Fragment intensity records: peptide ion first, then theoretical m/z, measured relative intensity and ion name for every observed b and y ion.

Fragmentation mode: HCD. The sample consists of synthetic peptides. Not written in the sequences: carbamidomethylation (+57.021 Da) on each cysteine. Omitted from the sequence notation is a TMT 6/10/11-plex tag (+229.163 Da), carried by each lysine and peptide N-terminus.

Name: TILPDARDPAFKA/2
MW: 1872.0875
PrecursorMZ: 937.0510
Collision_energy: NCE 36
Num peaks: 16
331.218 39 b(1)
444.302 59 b(2)
447.313 15 y(2)
552.822 61 y(8)(2+)
556.319 11 b(8)(2+)
557.386 36 b(3)
594.381 12 y(3)
658.862 9 y(10)(2+)
762.471 100 y(5)
769.466 39 b(5)
877.498 13 y(6)
892.527 18 b(12)(2+)
1104.636 55 y(8)
1111.631 48 b(8)
1316.716 28 y(10)
1429.800 11 y(11)

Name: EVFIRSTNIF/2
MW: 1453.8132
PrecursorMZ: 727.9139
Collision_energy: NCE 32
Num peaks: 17
166.086 7 y(1)
279.170 11 y(2)
359.213 68 b(1)
437.771 32 b(5)(2+)
458.281 43 b(2)
481.287 9 b(6)(2+)
531.811 8 b(7)(2+)
588.832 100 b(8)(2+)
605.350 62 b(3)
645.374 88 b(9)(2+)
718.434 58 b(4)
737.394 19 y(6)
850.478 16 y(7)
874.535 6 b(5)
997.547 47 y(8)
1096.615 68 y(9)
1176.657 11 b(8)

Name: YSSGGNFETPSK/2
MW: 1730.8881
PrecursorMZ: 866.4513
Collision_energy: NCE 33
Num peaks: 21
376.276 27 y(1)
393.234 39 b(1)
463.308 6 y(2)
480.266 19 b(2)
560.361 100 y(3)
567.298 14 b(3)
624.319 9 b(4)
661.408 42 y(4)
681.341 8 b(5)
790.451 13 y(5)
795.383 19 b(6)
937.519 9 y(6)
942.452 11 b(7)
1051.562 3 y(7)
1071.495 28 b(8)
1108.584 4 y(8)
1165.605 6 y(9)
1172.542 22 b(9)
1252.637 6 y(10)
1339.669 10 y(11)
1356.627 2 b(11)

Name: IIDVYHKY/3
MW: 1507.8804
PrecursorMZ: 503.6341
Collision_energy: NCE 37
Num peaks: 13
338.703 21 y(3)(2+)
343.254 10 b(1)
420.234 4 y(4)(2+)
456.338 8 b(2)
469.768 3 y(5)(2+)
485.782 2 b(6)(2+)
539.339 54 y(2)
571.365 100 b(3)
583.824 2 y(7)(2+)
670.434 47 b(4)
676.398 29 y(3)
833.497 30 b(5)
839.461 6 y(4)

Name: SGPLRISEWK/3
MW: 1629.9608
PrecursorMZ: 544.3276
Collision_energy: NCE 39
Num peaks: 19
281.681 2 y(2)(2+)
317.202 25 b(1)
370.734 56 b(5)(2+)
374.224 100 b(2)
376.276 92 y(1)
427.276 4 b(6)(2+)
470.793 8 b(7)(2+)
471.276 8 b(3)
524.311 4 y(6)(2+)
535.314 40 b(8)(2+)
562.355 92 y(2)
584.361 31 b(4)
628.353 6 b(9)(2+)
629.379 12 y(8)(2+)
657.890 12 y(9)(2+)
691.398 23 y(3)
778.430 44 y(4)
891.514 19 y(5)
1069.620 2 b(8)

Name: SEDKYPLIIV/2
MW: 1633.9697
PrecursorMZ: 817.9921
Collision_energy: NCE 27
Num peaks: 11
231.170 2 y(2)
446.245 2 b(2)
541.300 9 b(5)(2+)
554.391 3 y(5)
561.272 9 b(3)
589.827 3 b(6)(2+)
646.369 36 b(7)(2+)
702.911 100 b(8)(2+)
759.453 78 b(9)(2+)
1074.712 4 y(7)
1081.593 4 b(5)

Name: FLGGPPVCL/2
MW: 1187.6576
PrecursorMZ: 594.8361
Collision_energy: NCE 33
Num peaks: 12
132.102 4 y(1)
292.133 58 y(2)
377.239 6 b(1)
488.254 2 y(4)
490.323 5 b(2)
547.344 7 b(3)
585.307 7 y(5)
604.366 100 b(4)
701.418 13 b(5)
798.471 2 b(6)
897.540 60 b(7)
1057.570 3 b(8)